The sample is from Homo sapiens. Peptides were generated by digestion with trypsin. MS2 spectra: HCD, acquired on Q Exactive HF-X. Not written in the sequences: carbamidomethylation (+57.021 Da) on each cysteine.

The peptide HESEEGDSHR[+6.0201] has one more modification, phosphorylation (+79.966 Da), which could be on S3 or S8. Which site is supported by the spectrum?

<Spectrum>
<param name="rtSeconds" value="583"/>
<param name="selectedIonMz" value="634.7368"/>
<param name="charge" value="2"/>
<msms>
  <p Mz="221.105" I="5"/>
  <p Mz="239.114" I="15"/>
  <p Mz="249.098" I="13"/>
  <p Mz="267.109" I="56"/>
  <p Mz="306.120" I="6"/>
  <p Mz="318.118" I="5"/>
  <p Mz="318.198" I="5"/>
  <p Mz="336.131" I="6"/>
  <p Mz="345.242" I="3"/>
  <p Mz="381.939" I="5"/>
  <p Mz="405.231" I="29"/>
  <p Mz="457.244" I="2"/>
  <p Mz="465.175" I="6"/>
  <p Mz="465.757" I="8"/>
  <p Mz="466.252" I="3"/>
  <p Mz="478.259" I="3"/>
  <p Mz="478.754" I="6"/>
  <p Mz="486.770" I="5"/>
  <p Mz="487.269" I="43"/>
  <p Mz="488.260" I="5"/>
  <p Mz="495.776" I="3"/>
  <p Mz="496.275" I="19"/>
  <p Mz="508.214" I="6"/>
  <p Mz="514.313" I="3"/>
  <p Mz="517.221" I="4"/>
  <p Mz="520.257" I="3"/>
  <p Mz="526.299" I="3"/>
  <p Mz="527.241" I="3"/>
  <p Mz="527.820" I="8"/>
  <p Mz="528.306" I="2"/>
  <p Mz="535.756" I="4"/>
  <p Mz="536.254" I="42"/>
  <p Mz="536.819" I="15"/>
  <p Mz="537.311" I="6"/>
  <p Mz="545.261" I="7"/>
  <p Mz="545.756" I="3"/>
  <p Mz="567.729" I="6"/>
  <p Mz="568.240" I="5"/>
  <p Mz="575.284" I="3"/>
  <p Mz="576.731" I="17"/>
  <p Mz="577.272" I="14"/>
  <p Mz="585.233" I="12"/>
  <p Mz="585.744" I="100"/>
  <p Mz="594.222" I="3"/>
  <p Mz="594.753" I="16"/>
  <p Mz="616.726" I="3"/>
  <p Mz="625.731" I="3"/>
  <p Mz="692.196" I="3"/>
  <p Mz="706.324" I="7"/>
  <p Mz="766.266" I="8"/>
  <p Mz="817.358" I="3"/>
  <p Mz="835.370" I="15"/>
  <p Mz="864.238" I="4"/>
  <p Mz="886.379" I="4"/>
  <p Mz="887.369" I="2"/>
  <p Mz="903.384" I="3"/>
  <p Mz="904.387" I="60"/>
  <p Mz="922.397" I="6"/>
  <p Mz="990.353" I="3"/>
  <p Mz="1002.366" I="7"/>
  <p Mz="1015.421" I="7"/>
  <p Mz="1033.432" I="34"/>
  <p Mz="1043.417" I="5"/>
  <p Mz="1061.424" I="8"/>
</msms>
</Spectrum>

Agreement with y_3 at 405.231, y_6 at 706.324 and y_7 at 835.370 is found for S3 but not for S8. The modification sits at S3, so the peptide is HES[+79.9663]EEGDSHR[+6.0201].

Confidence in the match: 99%
Fragment matches: a_2 (239.114); b_2-H2O (249.098); b_2 (267.109); y_2 (318.198); b_3-H3PO4 (336.131); y_3 (405.231); b_4-H3PO4 (465.175); y_9-H3PO4++ (517.221); y_4 (520.257); precursor-H3PO4++ (585.744); b_5-H3PO4 (594.222); precursor-H2O++ (625.731); b_5 (692.196); y_6 (706.324); b_7-H3PO4 (766.266); y_7-H2O (817.358); y_7 (835.370); b_7 (864.238); y_8-H3PO4 (904.387); b_9-H3PO4 (990.353); y_8 (1002.366); y_9-H3PO4 (1033.432)